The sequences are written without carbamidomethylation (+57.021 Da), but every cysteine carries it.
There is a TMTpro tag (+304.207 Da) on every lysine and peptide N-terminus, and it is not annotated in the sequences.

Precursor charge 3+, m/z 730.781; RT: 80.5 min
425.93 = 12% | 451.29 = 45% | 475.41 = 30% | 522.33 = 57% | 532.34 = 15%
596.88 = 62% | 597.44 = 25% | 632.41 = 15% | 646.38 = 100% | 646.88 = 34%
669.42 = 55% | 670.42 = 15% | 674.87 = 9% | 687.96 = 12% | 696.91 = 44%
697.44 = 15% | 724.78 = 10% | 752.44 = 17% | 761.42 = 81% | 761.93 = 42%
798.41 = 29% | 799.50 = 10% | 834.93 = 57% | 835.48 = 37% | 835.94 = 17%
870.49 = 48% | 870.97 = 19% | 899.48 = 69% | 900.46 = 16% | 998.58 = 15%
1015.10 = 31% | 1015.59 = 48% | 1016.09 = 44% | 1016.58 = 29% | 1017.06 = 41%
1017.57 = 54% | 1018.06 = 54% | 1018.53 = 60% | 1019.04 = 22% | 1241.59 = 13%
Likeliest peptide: KLVNEVTEFAK, 99%
Elemental formula: C82[13C]21H171N17[15N]6O27
Calculated mass: 2189.3241 Da
Explained intensity: 58%
Bond coverage: 9 of 10
Precursor neutral mass: 2189.321 Da
Order taken from the database: K1-L2
Marked peaks: 451.29 = y1+ +K; 522.33 = y2+ +A; 669.42 = y3+ +F; 798.41 = y4+ +E; 899.48 = y5+ +T; 998.58 = y6+ +V; 1241.59 = y8+ +NE; 425.93 = b2++ +KL; 475.41 = b3++ +V; 532.34 = b4++ +N; 596.88 = b5++ +E; 646.38 = b6++ +V; 696.91 = b7++ +T; 761.42 = b8++ +E; 834.93 = b9++ +F; 870.49 = b10++ +A; 687.96 = b7-H2O++; 752.44 = b8-H2O++; 724.78 = precursor-H2O+++; 670.42 = y3+ M+1; 799.50 = y4+ M+1; 900.46 = y5+ M+1

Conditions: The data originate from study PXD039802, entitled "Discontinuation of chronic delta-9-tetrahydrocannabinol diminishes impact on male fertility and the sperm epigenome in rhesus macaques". Organism of origin: Macaca mulatta. Experimental condition: run type: fraction series; material: seminal fluid; mixed conditions: pre-THC, moderate THC, heavy THC and post-discontinuation samples plus pooled reference. Cleavage enzyme: trypsin. Instrument of acquisition: Orbitrap Fusion. Fragment m/z values are accurate only to about 0.5.